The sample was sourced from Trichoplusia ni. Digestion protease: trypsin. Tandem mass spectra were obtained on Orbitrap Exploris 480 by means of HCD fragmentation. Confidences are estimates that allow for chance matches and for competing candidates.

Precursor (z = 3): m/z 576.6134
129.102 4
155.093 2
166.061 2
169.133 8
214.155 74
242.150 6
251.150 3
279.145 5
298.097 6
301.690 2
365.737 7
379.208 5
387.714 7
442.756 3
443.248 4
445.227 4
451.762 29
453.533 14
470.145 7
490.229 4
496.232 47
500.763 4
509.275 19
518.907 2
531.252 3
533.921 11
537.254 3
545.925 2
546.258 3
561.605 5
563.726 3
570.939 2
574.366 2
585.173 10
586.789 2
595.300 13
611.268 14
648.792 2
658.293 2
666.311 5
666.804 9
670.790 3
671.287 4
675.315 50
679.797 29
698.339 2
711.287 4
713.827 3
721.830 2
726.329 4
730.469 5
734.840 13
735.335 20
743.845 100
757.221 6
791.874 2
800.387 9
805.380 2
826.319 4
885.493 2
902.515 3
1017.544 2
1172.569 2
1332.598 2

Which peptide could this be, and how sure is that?
1. [+57.0215]-AIHC[+57.0215]GDDGDRGRITK 85%

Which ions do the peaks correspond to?
743.845 is y13(2+), 214.155 is a2, 675.315 is y12(2+), 496.232 is y13(3+), 451.762 is y8(2+), 735.335 is y13-NH3(2+), 509.275 is y9(2+), 734.840 is y13-H2O(2+), 595.300 is y11(2+), 666.804 is y12-NH3(2+), 800.387 is y14(2+), 470.145 is internal HC[+57.0215]GD, 365.737 is y6(2+), 298.097 is internal HC[+57.0215], 242.150 is b2, 379.208 is b3, 666.311 is y12-H2O(2+), 730.469 is y6, 500.763 is y9-NH3(2+), 129.102 is y1-H2O, 443.248 is y8-NH3(2+), 711.287 is b6, 826.319 is b7, 902.515 is y8, 251.150 is internal IH, 442.756 is y8-H2O(2+), 570.939 is precursor-NH3(3+), 1017.544 is y9, 574.366 is y5, 791.874 is y14-NH3(2+), 885.493 is y8-NH3, 1332.598 is y12-NH3, 586.789 is y11-NH3(2+), 1172.569 is y11-NH3